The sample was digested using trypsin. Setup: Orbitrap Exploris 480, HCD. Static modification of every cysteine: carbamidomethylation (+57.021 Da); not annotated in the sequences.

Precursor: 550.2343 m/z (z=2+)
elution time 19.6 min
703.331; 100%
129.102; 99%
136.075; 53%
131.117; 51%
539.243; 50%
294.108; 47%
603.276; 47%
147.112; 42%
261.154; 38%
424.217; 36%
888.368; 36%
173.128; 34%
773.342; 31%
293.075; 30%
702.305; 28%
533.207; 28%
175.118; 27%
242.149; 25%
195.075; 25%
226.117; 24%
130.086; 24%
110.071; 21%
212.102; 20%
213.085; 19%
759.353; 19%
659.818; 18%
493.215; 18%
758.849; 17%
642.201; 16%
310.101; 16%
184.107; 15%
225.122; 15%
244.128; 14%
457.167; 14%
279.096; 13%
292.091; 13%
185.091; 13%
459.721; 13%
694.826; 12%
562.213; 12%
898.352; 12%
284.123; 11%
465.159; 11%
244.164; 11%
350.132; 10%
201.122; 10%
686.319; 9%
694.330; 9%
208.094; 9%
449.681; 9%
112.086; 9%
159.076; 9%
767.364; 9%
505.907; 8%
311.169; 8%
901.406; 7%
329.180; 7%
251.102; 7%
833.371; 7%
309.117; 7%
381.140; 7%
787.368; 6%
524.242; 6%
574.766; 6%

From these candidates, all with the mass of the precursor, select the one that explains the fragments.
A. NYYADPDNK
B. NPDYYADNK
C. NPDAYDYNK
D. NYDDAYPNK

(C)

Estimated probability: 0.99
What each peak is:
129.10: y1-H2O+
136.08: Y immonium
539.24: y4+
147.11: y1+
261.15: y2+
424.22: y3+
888.37: y7+
773.34: y6+
702.31: y5+
195.08: b2-NH3+
130.09: y1-NH3+
212.10: b2+
493.22: y8++
310.10: b3-NH3+
184.11: a2+
244.13: y2-NH3+
562.21: PDAYD internal
284.12: PDA internal
465.16: DAYD internal
350.13: DAY internal
309.12: b3-H2O+
381.14: b4-NH3+